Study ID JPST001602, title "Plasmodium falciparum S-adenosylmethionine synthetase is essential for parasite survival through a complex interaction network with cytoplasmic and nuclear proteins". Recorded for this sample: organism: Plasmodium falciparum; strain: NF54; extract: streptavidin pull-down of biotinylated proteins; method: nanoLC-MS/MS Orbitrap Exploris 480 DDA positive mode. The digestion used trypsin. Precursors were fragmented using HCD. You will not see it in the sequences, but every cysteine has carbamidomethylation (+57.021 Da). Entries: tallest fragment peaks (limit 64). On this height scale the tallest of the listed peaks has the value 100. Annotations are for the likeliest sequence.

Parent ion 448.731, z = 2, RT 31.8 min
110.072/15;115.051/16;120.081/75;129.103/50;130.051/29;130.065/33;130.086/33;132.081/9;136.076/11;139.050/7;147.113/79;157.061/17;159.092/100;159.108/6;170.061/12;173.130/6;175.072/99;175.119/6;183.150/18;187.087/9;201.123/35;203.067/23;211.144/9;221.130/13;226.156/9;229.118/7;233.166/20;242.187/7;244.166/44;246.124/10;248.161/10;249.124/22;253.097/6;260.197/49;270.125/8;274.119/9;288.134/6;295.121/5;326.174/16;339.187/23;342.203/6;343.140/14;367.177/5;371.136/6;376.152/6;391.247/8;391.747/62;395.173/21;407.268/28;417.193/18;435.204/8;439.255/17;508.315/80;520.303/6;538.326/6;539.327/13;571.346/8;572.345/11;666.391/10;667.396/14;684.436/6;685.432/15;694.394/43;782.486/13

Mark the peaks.
147.113 y1, 260.197 y2, 407.268 y3, 508.315 y4, 694.394 y5, 203.067 b2, 129.103 y1-H2O, 130.086 y1-NH3, 242.187 y2-H2O, 339.187 y5-NH3 2+, 371.136 b3-H2O, 175.072 a2, 221.130 TF-CO internal, 246.124 SW-CO internal, 249.124 TF internal, 270.125 WT-H2O internal, 274.119 SW internal, 288.134 WT internal, 417.193 WTF-H2O internal, 435.204 WTF internal, 120.081 immonium F, 159.092 immonium W

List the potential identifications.
* DSWTFLK | high, 98%